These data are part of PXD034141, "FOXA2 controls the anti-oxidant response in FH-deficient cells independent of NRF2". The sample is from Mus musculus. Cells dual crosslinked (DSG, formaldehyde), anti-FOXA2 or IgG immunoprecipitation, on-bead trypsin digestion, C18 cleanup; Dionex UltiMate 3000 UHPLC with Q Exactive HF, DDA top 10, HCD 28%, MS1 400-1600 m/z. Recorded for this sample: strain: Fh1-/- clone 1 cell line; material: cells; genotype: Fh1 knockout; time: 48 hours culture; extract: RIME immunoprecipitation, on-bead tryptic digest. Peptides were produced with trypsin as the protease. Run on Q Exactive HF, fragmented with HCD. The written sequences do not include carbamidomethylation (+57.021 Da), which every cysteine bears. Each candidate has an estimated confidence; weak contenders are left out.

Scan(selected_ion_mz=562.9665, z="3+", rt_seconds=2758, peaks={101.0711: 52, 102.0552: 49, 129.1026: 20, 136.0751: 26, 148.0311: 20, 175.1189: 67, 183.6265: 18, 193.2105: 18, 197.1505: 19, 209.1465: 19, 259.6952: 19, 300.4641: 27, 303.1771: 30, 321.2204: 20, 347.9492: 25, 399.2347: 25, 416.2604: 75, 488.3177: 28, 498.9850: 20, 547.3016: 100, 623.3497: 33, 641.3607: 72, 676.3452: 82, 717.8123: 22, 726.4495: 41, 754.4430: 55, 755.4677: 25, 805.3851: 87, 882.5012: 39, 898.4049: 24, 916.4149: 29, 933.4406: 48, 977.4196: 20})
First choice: LREK(glut)LQEEMLQR
ID confidence: high
Theoretical neutral mass: 1685.8771 Da | Precursor error: +0.4 ppm | Matched intensity: 71% | Bond coverage: 9 of 11 | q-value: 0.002 | Protein: Vimentin (Vim, P20152) | Location: 185-196 | Organism: Mus musculus | Order not shown by the fragments: L1-E3
Identified fragments:
175.1189,y1
303.1771,y2
416.2604,y3
547.3016,y4
676.3452,y5
805.3851,y6
933.4406,y7
399.2347,b3
641.3607,b4
754.4430,b5
882.5012,b6
916.4149,y7-NH3
623.3497,b4-H2O
726.4495,a5
101.0711,immonium Q
102.0552,immonium E